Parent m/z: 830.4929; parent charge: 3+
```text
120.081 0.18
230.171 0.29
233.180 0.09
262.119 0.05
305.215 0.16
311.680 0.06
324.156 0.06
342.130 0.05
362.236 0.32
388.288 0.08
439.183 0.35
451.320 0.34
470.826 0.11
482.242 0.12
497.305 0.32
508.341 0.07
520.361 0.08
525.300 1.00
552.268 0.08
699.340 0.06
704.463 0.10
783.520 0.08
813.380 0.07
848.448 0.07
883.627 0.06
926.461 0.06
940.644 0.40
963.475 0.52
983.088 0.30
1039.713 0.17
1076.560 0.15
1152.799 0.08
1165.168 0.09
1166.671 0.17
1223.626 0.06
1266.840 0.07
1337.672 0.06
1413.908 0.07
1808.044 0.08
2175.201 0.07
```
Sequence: [+304.2071]-GYPPEDIFNLVGK[+304.2071]K[+304.2071] - 0.99
PTMs: a TMTpro tag on the N-terminus, a TMTpro tag on K13 and a TMTpro tag on K14 | Elemental formula: C98[13C]21H188N20[15N]6O30 | Calculated mass: 2488.4511 Da | Mass error: +2.3 ppm | Share of listed intensity explained: 78% | Bond coverage: 11 of 13 | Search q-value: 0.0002 | Protein: N-acetylneuraminate-9-phosphate synthase (NANS, Q9NR45) | Protein positions: 321-334 | Taxon: Homo sapiens | Stretches of unproven order: P3-E5
Annotated peaks:
* 451.320 = y1
* 883.627 = y2
* 940.644 = y3
* 470.826 = y3^2+
* 1039.713 = y4
* 520.361 = y4^2+
* 1152.799 = y5
* 1266.840 = y6
* 1413.908 = y7
* 983.088 = y12^2+
* 362.236 = b1
* 525.300 = b2
* 848.448 = b5
* 963.475 = b6
* 1076.560 = b7
* 1223.626 = b8
* 1337.672 = b9
* 497.305 = a2
* 262.119 = int(FN)
* 324.156 = int(PPE)
* 342.130 = int(PED)
* 439.183 = int(PPED)
* 552.268 = int(PPEDI)
* 699.340 = int(PPEDIF)
* 120.081 = F immonium
* 305.215 = intact tag

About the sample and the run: Experimental condition: organism: Homo sapiens; influenza A virus; strain: A549; material: cells; fraction: F14. Enzyme: trypsin. Spectra were acquired by HCD fragmentation.